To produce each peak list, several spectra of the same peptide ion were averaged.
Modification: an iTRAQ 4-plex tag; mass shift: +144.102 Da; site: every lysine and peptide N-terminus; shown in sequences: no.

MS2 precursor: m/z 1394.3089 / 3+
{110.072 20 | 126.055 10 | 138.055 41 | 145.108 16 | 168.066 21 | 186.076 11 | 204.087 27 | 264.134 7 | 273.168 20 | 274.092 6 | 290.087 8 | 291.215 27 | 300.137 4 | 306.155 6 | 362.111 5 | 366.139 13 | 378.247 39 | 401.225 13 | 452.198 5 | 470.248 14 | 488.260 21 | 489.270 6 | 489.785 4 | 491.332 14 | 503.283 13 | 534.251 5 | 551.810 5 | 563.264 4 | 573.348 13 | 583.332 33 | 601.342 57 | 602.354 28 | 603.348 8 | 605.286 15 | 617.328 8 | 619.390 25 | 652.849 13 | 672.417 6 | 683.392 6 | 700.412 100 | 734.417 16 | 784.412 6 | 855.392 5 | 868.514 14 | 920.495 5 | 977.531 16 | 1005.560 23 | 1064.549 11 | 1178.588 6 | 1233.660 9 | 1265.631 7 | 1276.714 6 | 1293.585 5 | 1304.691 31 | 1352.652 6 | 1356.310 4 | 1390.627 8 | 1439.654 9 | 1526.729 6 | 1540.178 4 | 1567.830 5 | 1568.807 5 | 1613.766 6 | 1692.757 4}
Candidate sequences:
  QQSLVPAHPMAPPS[Phospho]PSTTSSNNNSSSSSNSGWDQLSK - 0.75
  QQSLVPAHPMAPPSPS[Phospho]TTSSNNNSSSSSNSGWDQLSK - 0.05
Localization is not certain.
Peak labels, assuming the first:
ion	m/z
y1	291.215
y2	378.247
y3	491.332
y4	619.390
y5	734.417
y6	920.495
y7 2+	489.270
y8	1064.549
y9	1178.588
y10	1265.631
y11	1352.652
y13	1526.729
y14	1613.766
b1	273.168
b2	401.225
b3	488.260
b4	601.342
b5	700.412
b8	1005.560
b8 2+	503.283
b9 2+	551.810
b10	1233.660
b10 2+	617.328
b11	1304.691
b11 2+	652.849
y15-H2O 2+	855.392
b3-H2O	470.248
b4-H2O	583.332
b5-NH3	683.392
b14-H3PO4	1567.830
b14-H3PO4 2+	784.412
a4	573.348
a5	672.417
internal PMA	300.137
internal PAH	306.155
internal PPS[Phospho]	362.111
internal PAHPM	534.251
internal PAHPMA	605.286
imm H	110.072
cleaved tag	145.108
b4 isotope	602.354
b4 2nd isotope	603.348

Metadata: The sample was sourced from Mus musculus. Fragment ions were generated by HCD.